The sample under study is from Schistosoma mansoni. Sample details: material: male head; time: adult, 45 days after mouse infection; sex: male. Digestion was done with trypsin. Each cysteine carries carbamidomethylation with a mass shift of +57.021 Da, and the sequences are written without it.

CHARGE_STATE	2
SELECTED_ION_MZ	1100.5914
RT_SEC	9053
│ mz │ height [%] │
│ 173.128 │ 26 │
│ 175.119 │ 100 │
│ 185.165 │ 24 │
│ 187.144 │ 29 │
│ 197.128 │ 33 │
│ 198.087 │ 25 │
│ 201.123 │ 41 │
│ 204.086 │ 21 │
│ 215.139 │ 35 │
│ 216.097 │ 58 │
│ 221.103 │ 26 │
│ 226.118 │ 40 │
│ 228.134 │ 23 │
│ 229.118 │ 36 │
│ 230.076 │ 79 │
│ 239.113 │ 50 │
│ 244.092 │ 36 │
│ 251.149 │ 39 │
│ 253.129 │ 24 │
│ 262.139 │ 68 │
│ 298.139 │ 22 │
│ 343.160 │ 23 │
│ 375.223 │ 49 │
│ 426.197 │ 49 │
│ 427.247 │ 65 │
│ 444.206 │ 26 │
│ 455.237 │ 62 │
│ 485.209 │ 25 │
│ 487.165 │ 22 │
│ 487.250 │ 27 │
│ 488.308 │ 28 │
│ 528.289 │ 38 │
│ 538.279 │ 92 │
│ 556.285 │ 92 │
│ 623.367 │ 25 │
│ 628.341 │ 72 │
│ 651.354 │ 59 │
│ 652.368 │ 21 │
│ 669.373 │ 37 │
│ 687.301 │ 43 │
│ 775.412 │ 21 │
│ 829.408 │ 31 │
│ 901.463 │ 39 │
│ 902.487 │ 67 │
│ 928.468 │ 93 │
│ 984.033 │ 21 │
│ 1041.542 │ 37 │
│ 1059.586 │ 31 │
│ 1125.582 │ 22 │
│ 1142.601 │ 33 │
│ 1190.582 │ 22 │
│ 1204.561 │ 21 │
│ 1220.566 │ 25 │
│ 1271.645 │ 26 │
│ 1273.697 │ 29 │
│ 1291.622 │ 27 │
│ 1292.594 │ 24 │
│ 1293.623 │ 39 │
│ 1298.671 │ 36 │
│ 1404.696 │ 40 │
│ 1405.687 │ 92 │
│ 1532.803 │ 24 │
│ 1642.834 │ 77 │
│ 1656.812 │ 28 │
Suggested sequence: FGLHTICVLTGVTNQALIDK [0.99]
PTMs: only the fixed ones
Chemical formula: C98H162N26O29S
Theoretical neutral mass: 2199.1722 Da
Backbone bonds with an ion: 11 of 19
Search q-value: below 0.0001
Peak identities:
m/z 262.139: y2
m/z 375.223: y3
m/z 427.247: a4
m/z 455.237: b4
m/z 488.308: y4
m/z 528.289: a5
m/z 538.279: b5-H2O
m/z 556.285: b5
m/z 628.341: y12-NH3++
m/z 651.354: b6-H2O
m/z 669.373: b6
m/z 829.408: b7
m/z 902.487: y8
m/z 928.468: b8
m/z 1041.542: b9
m/z 1142.601: b10
m/z 1298.671: b12